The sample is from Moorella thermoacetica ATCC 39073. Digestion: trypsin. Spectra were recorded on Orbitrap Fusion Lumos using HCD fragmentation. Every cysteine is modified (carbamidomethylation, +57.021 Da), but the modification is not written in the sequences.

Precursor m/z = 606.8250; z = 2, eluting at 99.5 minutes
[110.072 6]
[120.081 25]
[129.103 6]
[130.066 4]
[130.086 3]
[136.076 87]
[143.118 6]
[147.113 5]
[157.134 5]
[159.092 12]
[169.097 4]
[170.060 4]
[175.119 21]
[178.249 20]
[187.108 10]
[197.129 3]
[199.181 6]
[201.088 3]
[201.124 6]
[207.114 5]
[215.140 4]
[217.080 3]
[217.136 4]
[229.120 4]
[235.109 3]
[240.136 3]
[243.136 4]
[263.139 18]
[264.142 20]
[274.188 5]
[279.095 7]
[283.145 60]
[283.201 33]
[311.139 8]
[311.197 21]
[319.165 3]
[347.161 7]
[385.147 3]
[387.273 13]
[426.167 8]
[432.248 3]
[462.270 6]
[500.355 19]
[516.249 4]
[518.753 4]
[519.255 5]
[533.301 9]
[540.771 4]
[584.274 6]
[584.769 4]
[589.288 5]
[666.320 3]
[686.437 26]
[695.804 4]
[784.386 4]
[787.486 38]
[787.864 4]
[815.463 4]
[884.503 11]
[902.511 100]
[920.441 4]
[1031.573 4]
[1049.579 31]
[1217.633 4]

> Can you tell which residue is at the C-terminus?
The residue is arginine (R).

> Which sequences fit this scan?
  YFDTWILVR (prob. 99%)

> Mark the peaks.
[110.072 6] [?]
[120.081 25] [F immonium]
[129.103 6] [?]
[130.066 4] [?]
[130.086 3] [?]
[136.076 87] [Y immonium]
[143.118 6] [?]
[147.113 5] [?]
[157.134 5] [?]
[159.092 12] [W immonium]
[169.097 4] [?]
[170.060 4] [?]
[175.119 21] [y(1)]
[178.249 20] [?]
[187.108 10] [?]
[197.129 3] [?]
[199.181 6] [?]
[201.088 3] [?]
[201.124 6] [?]
[207.114 5] [?]
[215.140 4] [?]
[217.080 3] [int DT]
[217.136 4] [?]
[229.120 4] [?]
[235.109 3] [?]
[240.136 3] [?]
[243.136 4] [?]
[263.139 18] [?]
[264.142 20] [?]
[274.188 5] [y(2)]
[279.095 7] [?]
[283.145 60] [a(2)]
[283.201 33] [?]
[311.139 8] [b(2)]
[311.197 21] [?]
[319.165 3] [?]
[347.161 7] [?]
[385.147 3] [?]
[387.273 13] [y(3)]
[426.167 8] [b(3)]
[432.248 3] [?]
[462.270 6] [?]
[500.355 19] [y(4)]
[516.249 4] [int DTWI]
[518.753 4] [?]
[519.255 5] [?]
[533.301 9] [?]
[540.771 4] [?]
[584.274 6] [?]
[584.769 4] [?]
[589.288 5] [?]
[666.320 3] [?]
[686.437 26] [y(5)]
[695.804 4] [?]
[784.386 4] [?]
[787.486 38] [y(6)]
[787.864 4] [?]
[815.463 4] [?]
[884.503 11] [y(7)-H2O]
[902.511 100] [y(7)]
[920.441 4] [?]
[1031.573 4] [y(8)-H2O]
[1049.579 31] [y(8)]
[1217.633 4] [?]

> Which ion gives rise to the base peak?
At m/z 902.511 the ion is y(7), which denotes the last 7 residues (DTWILVR), charge 1+.

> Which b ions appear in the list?
b2 and b3.